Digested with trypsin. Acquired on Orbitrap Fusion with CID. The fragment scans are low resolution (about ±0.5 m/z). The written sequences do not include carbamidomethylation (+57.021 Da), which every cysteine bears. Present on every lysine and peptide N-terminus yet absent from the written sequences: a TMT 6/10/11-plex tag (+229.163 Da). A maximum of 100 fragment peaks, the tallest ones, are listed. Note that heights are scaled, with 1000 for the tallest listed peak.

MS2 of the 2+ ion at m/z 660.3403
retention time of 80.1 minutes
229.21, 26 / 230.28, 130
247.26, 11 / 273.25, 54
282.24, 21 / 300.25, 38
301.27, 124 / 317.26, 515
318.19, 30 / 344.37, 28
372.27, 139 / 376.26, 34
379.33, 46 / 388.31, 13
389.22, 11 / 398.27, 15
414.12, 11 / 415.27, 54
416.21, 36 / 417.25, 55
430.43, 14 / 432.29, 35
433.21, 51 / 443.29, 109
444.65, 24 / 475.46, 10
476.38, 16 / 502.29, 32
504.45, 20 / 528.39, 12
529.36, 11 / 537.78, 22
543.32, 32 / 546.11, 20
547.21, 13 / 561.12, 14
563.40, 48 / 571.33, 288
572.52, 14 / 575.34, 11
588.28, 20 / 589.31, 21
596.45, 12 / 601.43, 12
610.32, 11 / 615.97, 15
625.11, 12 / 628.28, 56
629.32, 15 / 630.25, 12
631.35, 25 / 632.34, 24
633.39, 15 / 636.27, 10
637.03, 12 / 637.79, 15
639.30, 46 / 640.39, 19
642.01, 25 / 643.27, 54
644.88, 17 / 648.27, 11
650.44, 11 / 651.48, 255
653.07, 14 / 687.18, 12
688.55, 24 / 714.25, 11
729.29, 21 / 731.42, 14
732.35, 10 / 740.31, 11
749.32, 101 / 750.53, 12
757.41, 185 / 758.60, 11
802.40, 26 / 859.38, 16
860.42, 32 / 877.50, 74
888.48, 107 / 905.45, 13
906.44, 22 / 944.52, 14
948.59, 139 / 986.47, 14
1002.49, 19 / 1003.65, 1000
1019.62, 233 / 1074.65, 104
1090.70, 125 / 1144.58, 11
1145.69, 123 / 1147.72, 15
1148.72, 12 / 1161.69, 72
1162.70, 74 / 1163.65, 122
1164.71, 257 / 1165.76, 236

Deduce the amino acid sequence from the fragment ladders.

The precursor, m/z 660.3403 with charge state 2+, has neutral mass 1318.666 Da.

In the y series, reading runs from the C-terminus and begins at water plus a proton (19.018):
y? 317.26: +298.24 = a gap (residues unknown)
y? 432.29: +115.03 = D
y? 563.40: +131.11 = M
y? 749.32: +185.92 = W
y? 877.50: +128.18 = Q
y? 948.59: +71.09 = A
y? 1019.62: +71.03 = A
Delta (MH+ - last y): 300.05 = A with the terminal +229.16

b series, N-terminal residue first, counted from a proton (1.007):
b1 301.27: +300.26 = A with the terminal +229.16
b2 372.27: +71.00 = A
b3 443.29: +71.02 = A
b4 571.33: +128.04 = Q
b5 757.41: +186.08 = W
b6 888.48: +131.07 = M
b7 1003.65: +115.17 = D
b8 1074.65: +71.00 = A
b9 1145.69: +71.04 = A
Gap from the last b ion to MH+ - H2O: 155.97 = R

Peptide: AAAQWMDAAR | calculated mass: 1318.665 Da.

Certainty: secure, 99%
Annotation: 317.26 (y3+), 432.29 (y4+), 563.40 (y5+), 282.24 (y5++), 749.32 (y6+), 877.50 (y7+), 948.59 (y8+), 1019.62 (y9+), 301.27 (b1+), 372.27 (b2+), 443.29 (b3+), 571.33 (b4+), 757.41 (b5+), 888.48 (b6+), 1003.65 (b7+), 1074.65 (b8+), 1145.69 (b9+), 229.21 (y2-NH3+), 300.25 (y3-NH3+), 273.25 (a1+), 344.37 (a2+), 543.32 (a4+), 651.48 (p-H2O++), 572.52 (b4+ 13C), 758.60 (b5+ 13C)